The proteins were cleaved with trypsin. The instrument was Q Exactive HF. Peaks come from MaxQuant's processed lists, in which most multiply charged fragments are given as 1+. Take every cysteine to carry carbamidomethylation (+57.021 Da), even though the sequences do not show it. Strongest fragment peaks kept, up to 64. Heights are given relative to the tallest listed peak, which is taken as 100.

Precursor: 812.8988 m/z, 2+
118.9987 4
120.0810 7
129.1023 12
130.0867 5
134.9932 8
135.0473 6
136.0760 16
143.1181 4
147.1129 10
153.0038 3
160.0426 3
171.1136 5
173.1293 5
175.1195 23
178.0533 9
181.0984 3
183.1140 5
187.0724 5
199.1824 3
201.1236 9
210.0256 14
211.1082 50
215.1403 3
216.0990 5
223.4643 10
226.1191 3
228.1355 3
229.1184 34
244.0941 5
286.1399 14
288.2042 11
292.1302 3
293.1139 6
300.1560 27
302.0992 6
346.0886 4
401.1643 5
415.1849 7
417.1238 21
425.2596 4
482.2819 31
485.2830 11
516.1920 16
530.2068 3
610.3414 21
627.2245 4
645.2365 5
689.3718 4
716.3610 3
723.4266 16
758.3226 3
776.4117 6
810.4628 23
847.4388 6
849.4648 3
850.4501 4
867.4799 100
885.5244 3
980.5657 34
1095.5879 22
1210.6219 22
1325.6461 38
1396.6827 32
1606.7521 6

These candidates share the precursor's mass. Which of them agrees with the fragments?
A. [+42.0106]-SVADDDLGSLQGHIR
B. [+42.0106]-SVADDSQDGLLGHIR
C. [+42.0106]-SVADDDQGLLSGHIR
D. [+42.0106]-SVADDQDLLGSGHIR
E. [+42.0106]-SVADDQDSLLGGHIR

The answer is A, [+42.0106]-SVADDDLGSLQGHIR. Looking at matched b and y ions, we get 19 for A, 12 for B, 14 for C, 12 for D and 12 for E.

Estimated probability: 0.99
Marked peaks: 143.1181 int. VA-CO | 171.1136 int. VA | 175.1195 y1 | 187.0724 int. AD | 201.1236 a2 | 211.1082 b2-H2O | 229.1184 b2 | 286.1399 int. VAD | 288.2042 y2 | 300.1560 b3 | 302.0992 int. ADD | 346.0886 int. DDD | 401.1643 int. VADD | 415.1849 b4 | 417.1238 int. ADDD | 425.2596 y3 | 482.2819 y4 | 530.2068 b5 | 610.3414 y5 | 627.2245 b6-H2O | 645.2365 b6 | 723.4266 y6 | 758.3226 b7 | 810.4628 y7 | 849.4648 y8-H2O | 850.4501 y8-NH3 | 867.4799 y8 | 980.5657 y9 | 1095.5879 y10 | 1210.6219 y11 | 1325.6461 y12 | 1396.6827 y13